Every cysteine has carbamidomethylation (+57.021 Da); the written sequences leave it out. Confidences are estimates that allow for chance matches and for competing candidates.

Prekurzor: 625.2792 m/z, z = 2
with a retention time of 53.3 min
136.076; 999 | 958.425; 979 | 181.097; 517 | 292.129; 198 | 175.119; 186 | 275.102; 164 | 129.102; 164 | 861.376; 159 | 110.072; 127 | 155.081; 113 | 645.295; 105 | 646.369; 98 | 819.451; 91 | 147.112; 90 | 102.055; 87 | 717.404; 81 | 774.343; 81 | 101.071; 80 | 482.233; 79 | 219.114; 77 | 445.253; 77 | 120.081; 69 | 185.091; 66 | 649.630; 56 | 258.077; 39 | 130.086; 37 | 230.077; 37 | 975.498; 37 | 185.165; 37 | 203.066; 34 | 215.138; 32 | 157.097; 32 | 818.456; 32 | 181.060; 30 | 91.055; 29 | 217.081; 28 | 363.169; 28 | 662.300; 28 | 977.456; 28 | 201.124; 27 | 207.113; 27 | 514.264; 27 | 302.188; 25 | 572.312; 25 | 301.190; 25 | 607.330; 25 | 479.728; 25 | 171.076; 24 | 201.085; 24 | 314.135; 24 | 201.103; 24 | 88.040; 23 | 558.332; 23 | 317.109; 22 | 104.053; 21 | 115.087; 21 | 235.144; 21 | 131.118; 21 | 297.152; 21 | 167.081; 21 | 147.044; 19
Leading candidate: YQPSEYGSYR
Match probability: 99%
Molecular formula: C56H76N14O19; Calculated monoisotopic mass: 1248.5411 Da; Error: +2.2 ppm; Bond coverage: 6 of 9; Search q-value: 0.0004; Species: Mus musculus; Observed mass: 1248.544 Da; Stretches of unproven order: Y1-Q2, G7-Y9
Ions assigned:
- imm(Q), 101.071
- imm(E), 102.055
- imm(Y), 136.076
- internal-PS-28, 157.097
- internal-PS-18, 167.081
- y1, 175.119
- internal-PS, 185.091
- internal-SE, 217.081
- b2-17, 275.102
- b2, 292.129
- internal-PSE, 314.135
- y4, 482.233
- y5, 645.295
- y6, 774.343
- y7, 861.376
- y8, 958.425

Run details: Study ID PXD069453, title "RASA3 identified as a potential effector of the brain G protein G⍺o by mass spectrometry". The biological material was derived from Mus musculus. Digestion was done with trypsin. Source instrument: Q Exactive Plus.